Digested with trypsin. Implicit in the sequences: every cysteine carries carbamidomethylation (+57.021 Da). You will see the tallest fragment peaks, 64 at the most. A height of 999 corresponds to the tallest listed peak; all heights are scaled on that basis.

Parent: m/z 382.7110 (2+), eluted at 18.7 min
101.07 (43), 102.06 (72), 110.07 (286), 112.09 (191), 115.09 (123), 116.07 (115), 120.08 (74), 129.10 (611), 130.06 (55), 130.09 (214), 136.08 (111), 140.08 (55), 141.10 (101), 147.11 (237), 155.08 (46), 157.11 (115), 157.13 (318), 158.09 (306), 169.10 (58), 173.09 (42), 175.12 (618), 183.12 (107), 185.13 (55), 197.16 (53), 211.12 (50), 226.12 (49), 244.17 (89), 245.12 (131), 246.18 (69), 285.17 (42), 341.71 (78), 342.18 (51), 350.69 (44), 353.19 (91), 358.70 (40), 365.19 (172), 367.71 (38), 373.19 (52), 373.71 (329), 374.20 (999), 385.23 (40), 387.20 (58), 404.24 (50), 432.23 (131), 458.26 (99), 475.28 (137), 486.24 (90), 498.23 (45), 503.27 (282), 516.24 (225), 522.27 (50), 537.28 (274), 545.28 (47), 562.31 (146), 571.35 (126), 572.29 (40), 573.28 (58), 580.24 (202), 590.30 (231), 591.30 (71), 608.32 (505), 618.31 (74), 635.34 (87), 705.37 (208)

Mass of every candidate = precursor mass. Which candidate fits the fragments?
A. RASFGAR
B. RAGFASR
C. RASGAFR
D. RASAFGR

The peptide is RAGFASR (B). b and y ion matches: 4 for A, 7 for B, 4 for C and 4 for D.

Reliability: near certain
Interpreted peaks: prec-NH3++ = 374.20 | y1 = 175.12 | y6 = 608.32 | prec-H2O++ = 373.71 | y1-NH3 = 158.09 | b5 = 503.27 | y5 = 537.28 | b6 = 590.30 | R-NH3 immonium = 112.09 | a6 = 562.31 | a5 = 475.28 | y2-NH3 = 245.12 | b4 = 432.23 | y1-H2O = 157.11 | b5-NH3 = 486.24 | F immonium = 120.08 | b6-NH3 = 573.28 | a4 = 404.24 | b2-NH3 = 211.12 | b3 = 285.17 | b6-H2O = 572.29